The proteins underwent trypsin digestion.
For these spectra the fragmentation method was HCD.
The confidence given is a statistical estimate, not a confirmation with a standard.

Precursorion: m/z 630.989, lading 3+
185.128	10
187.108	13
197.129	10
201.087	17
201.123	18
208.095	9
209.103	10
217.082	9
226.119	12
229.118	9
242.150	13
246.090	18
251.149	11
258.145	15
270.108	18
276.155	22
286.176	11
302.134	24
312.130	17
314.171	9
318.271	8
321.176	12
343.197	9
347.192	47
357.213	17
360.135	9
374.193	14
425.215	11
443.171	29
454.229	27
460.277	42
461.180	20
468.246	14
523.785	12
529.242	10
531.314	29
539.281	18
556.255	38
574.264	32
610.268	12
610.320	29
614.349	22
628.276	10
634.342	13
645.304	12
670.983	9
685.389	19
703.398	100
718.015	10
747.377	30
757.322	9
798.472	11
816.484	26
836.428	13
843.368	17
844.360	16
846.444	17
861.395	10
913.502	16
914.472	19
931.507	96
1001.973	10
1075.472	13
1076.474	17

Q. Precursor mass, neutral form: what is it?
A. 1889.945 Da, calculated as (m/z − 1.00728) × 3.

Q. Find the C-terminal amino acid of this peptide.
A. K = lysine.

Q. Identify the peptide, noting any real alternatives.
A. MNNTIAESVDLATAIAEK (almost certain)

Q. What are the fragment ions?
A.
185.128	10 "IA internal"
187.108	13 "SV internal"
197.129	10 "n/a"
201.087	17 "AE internal"
201.123	18 "DL-CO internal"
208.095	9 "n/a"
209.103	10 "n/a"
217.082	9 "ES internal"
226.119	12 "n/a"
229.118	9 "DL internal"
242.150	13 "n/a"
246.090	18 "b2"
251.149	11 "n/a"
258.145	15 "y2-H2O"
270.108	18 "n/a"
276.155	22 "y2"
286.176	11 "TIA internal"
302.134	24 "SVD internal"
312.130	17 "n/a"
314.171	9 "IAE internal"
318.271	8 "n/a"
321.176	12 "n/a"
343.197	9 "y7-H2O^2+"
347.192	47 "y3"
357.213	17 "LATA internal"
360.135	9 "b3"
374.193	14 "n/a"
425.215	11 "n/a"
443.171	29 "b4-H2O"
454.229	27 "n/a"
460.277	42 "y4"
461.180	20 "b4"
468.246	14 "n/a"
523.785	12 "n/a"
529.242	10 "n/a"
531.314	29 "y5"
539.281	18 "n/a"
556.255	38 "b5-H2O"
574.264	32 "b5"
610.268	12 "n/a"
610.320	29 "n/a"
614.349	22 "y6-H2O"
628.276	10 "b6-NH3"
634.342	13 "n/a"
645.304	12 "b6"
670.983	9 "n/a"
685.389	19 "y7-H2O"
703.398	100 "y7"
718.015	10 "n/a"
747.377	30 "n/a"
757.322	9 "b7-NH3"
798.472	11 "y8-H2O"
816.484	26 "y8"
836.428	13 "n/a"
843.368	17 "b8-H2O"
844.360	16 "n/a"
846.444	17 "n/a"
861.395	10 "n/a"
913.502	16 "y9-H2O"
914.472	19 "n/a"
931.507	96 "y9"
1001.973	10 "n/a"
1075.472	13 "b10"
1076.474	17 "b10 13C"
Probably co-isolated: GILHTTAGYMVHAASSFK (3+, m/z 630.99): y4 468.246, y5 539.281, y6 610.320, y7 747.377, y8 846.444, b9 914.472